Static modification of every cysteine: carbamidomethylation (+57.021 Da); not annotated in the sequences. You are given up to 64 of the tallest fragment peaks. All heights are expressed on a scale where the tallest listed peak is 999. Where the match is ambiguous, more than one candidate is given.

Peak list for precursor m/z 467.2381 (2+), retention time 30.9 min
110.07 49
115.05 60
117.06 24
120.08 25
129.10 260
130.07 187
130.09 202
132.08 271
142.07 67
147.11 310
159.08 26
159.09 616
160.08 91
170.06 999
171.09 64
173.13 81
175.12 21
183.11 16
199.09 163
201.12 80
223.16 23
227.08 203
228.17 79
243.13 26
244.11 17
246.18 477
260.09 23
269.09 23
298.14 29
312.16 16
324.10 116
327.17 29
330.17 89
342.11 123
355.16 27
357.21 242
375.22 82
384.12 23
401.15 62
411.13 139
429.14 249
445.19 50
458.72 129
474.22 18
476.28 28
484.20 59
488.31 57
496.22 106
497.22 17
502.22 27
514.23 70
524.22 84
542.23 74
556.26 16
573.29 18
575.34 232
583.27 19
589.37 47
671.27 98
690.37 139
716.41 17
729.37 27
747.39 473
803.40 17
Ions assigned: 129.10: y1-H2O; 130.09: y1-NH3; 147.11: y1; 159.09: Imm-W; 228.17: y2-H2O; 244.11: b2; 246.18: y2; 260.09: int GDS; 312.16: int SIE-H2O; 330.17: int SIE; 357.21: y3-H2O; 375.22: y3; 445.19: int DSIE; 458.72: prec-NH3 2+; 488.31: y4; 575.34: y5; 690.37: y6; 747.39: y7
Possible peptides:
1. WGDSIEVK (prob. 99%)
Modifications: none; Molecular formula: C42H64N10O14; Theoretical neutral mass: 932.4603 Da; Mass error: +1.4 ppm; From protein: Methionine aminopeptidase 1D, mitochondrial (METAP1D, Q6UB28); Residues: 82-89; Taxon: Homo sapiens; Observed mass: 932.462 Da; Residues the ladder does not order: none

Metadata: The biological source of the sample is Homo sapiens. The technique used to fragment the peptides was HCD.